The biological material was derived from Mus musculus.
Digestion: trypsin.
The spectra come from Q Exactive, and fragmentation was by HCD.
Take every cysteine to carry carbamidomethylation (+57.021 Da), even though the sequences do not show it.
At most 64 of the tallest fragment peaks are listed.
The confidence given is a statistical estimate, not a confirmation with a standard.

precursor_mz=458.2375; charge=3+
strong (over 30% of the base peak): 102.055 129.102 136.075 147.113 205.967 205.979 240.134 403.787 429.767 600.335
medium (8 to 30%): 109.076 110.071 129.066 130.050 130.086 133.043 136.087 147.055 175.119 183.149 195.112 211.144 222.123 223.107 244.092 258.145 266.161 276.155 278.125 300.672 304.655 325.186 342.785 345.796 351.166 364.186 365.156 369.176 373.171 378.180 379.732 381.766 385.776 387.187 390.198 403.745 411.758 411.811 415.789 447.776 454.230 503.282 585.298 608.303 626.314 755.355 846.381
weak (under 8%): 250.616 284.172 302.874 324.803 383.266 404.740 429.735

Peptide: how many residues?
11 residues.

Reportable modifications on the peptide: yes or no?
Negative.

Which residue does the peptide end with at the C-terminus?
It is lysine (K).

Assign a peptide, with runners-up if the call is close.
EKEKEEPLNEK [99%]

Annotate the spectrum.
y1 147.11
y2 276.16
y3 390.20
y4 503.28
y5 600.34
y5++ 300.67
b2 258.15
b3 387.19
y1-H2O 129.10
y1-NH3 130.09
y3-NH3 373.17
b2-H2O 240.13
b3-H2O 369.18
b5-H2O 626.31
b6-H2O 755.36
b6-H2O++ 378.18
a1 102.06
internal PLN 325.19
internal EPLN 454.23

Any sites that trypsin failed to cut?
missed=2; after K2 and K4.